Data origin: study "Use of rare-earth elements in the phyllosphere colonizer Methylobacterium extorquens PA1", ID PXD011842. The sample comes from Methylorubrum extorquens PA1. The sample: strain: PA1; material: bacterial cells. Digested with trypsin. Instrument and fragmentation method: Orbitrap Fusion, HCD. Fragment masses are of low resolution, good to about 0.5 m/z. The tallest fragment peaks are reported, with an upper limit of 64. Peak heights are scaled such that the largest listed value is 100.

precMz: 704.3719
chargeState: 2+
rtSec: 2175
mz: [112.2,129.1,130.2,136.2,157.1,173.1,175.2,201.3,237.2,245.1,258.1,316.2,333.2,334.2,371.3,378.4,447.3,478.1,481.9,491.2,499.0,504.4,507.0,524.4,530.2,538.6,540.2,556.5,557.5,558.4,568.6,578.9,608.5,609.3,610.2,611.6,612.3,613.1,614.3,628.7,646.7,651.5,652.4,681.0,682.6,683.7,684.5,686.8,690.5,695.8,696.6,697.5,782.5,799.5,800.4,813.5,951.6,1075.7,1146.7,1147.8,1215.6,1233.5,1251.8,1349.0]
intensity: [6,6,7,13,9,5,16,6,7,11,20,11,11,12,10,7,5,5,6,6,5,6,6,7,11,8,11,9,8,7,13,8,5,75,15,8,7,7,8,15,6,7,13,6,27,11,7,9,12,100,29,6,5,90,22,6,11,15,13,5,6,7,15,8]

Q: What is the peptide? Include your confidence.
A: RAQTVQDYLASR (0.99)

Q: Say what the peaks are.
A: a1+ = 129.1, imm. Y = 136.2, y1-H2O+ = 157.1, y1+ = 175.2, y2-NH3+ = 245.1, y3-NH3+ = 316.2, y3+ = 333.2, b5+ = 556.5, y5+ = 609.3, y5+ isotope = 610.2, precursor-H2O++ = 695.8, b7-NH3+ = 782.5, b7+ = 799.5, b7+ isotope = 800.4, y8+ = 951.6, b9+ = 1075.7, b10+ = 1146.7, b10+ isotope = 1147.8, b11-H2O+ = 1215.6, y11+ = 1251.8